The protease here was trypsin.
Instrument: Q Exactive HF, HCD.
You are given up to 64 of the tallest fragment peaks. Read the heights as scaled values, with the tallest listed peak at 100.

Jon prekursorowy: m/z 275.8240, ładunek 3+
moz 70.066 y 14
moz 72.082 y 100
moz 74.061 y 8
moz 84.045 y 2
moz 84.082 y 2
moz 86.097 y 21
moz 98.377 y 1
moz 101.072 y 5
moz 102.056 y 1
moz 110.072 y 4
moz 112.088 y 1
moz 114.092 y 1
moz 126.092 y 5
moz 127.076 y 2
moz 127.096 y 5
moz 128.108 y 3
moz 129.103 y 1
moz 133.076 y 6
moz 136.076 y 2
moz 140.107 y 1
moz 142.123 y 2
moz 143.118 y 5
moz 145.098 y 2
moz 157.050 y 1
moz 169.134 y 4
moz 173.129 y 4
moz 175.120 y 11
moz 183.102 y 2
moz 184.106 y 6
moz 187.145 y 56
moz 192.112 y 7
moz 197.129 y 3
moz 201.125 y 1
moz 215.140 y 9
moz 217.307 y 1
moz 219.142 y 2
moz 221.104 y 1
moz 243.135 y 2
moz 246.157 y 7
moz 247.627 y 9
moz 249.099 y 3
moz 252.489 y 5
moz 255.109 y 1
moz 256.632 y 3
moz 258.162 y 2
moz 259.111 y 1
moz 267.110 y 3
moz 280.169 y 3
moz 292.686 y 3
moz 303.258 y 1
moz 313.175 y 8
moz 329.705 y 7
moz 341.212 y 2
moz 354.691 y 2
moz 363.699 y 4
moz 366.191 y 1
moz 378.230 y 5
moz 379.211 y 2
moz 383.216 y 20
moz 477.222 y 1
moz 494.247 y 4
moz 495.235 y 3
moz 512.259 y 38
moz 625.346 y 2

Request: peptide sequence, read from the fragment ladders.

Precursor: m/z 275.8240; charge: 3+; neutral mass: 824.450 Da.

y ladder from the C-terminus, baseline water + proton = 19.018:
y1 175.120: +156.102 = R
y2 246.157: +71.037 = A
y3 383.216: +137.059 = H
y4 512.259: +129.043 = E
y5 625.346: +113.087 = L/I
From the end of the y ladder to the whole peptide (MH+): 200.11 = possibly L/I + S, or T + V (order not shown)

Sequence with mass gaps: (200.11 Da)LEHAR. Read L as L or I.

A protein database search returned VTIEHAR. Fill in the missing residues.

The gap of 200.11 is VT, calculated 200.116.
The whole peptide comes to 824.450 Da, against 824.450 measured.

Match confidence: confident
Fragment matches: 175.120: y_1; 246.157: y_2; 383.216: y_3; 192.112: y_3++; 512.259: y_4; 256.632: y_4++; 625.346: y_5; 313.175: y_5++; 363.699: y_6++; 201.125: b_2; 366.191: y_3-NH3; 494.247: y_4-H2O; 495.235: y_4-NH3; 247.627: y_4-H2O++; 354.691: y_6-H2O++; 173.129: a_2; 187.145: internal-TI-CO; 197.129: internal-TI-H2O; 215.140: internal-TI; 243.135: internal-IE; 249.099: internal-EH-H2O; 267.110: internal-EH; 72.082: immonium V; 74.061: immonium T; 84.045: immonium E-H2O; 86.097: immonium L/I; 102.056: immonium E; 110.072: immonium H; 112.088: immonium R-NH3